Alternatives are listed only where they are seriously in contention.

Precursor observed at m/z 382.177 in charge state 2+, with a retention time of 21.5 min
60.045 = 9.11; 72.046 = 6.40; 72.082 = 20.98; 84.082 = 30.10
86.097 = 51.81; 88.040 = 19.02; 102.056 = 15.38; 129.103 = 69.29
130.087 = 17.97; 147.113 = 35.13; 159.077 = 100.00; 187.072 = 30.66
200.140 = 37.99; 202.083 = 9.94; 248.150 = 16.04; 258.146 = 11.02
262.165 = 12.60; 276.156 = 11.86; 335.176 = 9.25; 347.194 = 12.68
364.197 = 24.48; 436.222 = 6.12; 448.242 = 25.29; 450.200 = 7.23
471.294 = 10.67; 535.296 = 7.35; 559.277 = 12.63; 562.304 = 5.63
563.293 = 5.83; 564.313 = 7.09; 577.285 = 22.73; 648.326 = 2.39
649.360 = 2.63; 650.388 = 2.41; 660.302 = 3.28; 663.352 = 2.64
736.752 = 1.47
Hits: {"DAETAEK": "high"}
Modified residues: none | Chemical formula: C30H50N8O15 | Calculated mass: 762.3396 Da | Bonds covered: 6 of 6 | Taxon: Streptococcus sp.
Annotation: a2+ 159.08 | y1-H2O+ 129.10 | y1+ 147.11 | b2+ 187.07 | imm K-NH3 84.08 | y4+ 448.24 | y5+ 577.29 | a1+ 88.04 | y1-NH3+ 130.09 | imm E 102.06 | y3+ 347.19 | y5-H2O+ 559.28 | y2+ 276.16 | y2-H2O+ 258.15 | y6+ 648.33

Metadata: The analysed material came from Plasmodium falciparum 3D7. Protease for the digest: trypsin. Instrument and fragmentation method: Q Exactive HF-X, HCD.